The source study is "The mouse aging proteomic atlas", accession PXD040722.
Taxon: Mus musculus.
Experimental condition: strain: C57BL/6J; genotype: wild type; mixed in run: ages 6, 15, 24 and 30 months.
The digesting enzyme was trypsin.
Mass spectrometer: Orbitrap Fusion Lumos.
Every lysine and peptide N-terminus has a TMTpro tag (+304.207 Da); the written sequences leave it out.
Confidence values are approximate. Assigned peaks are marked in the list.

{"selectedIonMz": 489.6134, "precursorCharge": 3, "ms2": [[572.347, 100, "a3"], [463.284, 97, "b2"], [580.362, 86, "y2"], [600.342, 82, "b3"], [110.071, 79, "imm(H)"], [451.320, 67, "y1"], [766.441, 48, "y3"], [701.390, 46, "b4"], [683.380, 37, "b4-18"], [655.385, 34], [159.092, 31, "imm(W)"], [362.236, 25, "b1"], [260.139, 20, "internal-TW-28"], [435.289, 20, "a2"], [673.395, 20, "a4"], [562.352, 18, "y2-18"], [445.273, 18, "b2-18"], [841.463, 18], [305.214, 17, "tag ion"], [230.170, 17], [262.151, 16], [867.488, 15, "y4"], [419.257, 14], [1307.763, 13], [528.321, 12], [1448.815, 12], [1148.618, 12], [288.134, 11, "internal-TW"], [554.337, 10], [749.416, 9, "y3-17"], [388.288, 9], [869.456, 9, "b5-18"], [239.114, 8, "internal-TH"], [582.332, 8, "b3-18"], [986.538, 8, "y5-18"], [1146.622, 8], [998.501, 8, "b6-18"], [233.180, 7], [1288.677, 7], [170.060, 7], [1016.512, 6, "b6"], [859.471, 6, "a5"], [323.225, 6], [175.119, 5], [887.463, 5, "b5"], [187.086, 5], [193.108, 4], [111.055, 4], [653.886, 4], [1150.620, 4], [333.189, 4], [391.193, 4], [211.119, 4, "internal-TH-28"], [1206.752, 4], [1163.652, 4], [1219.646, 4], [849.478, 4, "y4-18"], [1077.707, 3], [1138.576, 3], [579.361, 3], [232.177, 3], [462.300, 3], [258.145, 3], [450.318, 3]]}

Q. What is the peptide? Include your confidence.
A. GTHTWEK (almost certain)

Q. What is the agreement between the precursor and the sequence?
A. The calculated m/z is 489.6131, so the error is +0.6 ppm.